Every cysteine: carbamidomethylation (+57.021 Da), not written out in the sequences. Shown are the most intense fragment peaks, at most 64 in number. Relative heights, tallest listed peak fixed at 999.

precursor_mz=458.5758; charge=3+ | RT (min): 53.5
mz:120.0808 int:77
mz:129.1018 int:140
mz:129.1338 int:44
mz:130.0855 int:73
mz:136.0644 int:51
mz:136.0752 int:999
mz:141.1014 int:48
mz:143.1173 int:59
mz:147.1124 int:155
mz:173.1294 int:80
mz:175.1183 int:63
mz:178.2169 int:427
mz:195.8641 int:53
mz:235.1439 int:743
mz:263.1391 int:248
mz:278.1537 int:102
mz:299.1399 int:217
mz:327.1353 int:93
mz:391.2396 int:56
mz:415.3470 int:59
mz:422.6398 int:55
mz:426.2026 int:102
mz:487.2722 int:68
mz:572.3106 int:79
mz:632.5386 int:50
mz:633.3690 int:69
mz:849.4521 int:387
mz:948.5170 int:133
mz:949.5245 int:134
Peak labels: 147.1124 is y1 +K, 278.1537 is y2 +M, 391.2396 is y3 +I, 633.3690 is y4 +K[GG], 849.4521 is y6 +SE, 948.5170 is y7 +V, 263.1391 is b2 +VY, 426.2026 is b3 +Y, 129.1018 is y1-H2O, 130.0855 is y1-NH3, 235.1439 is a2, 299.1399 is internal-YY-CO, 327.1353 is internal-YY, 487.2722 is internal-K[GG]IM, 136.0752 is imm. Y, 949.5245 is y7+i
Possible identities:
1) VYYVSEK[GG]IMK (99%)
Modified residues: a diglycine remnant of ubiquitin on K7
Precursor mass error: -0.4 ppm
Matched intensity: 76%
Species: Homo sapiens
Measured neutral mass: 1372.706 Da
Order not shown by the fragments: V1-Y2, S5-E6

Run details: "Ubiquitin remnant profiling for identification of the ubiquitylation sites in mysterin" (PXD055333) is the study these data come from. Sample organism: Homo sapiens. Conditions of this sample: strain: HEK293T; material: cells; genotype: mysterin RING finger and RZ finger mutant (H4014N/H4509A) overexpression; extract: K-ε-GG ubiquitin remnant peptide enrichment. Digestion enzyme: trypsin. Mass spectrometer: Orbitrap Fusion Lumos. Fragmentation method: HCD.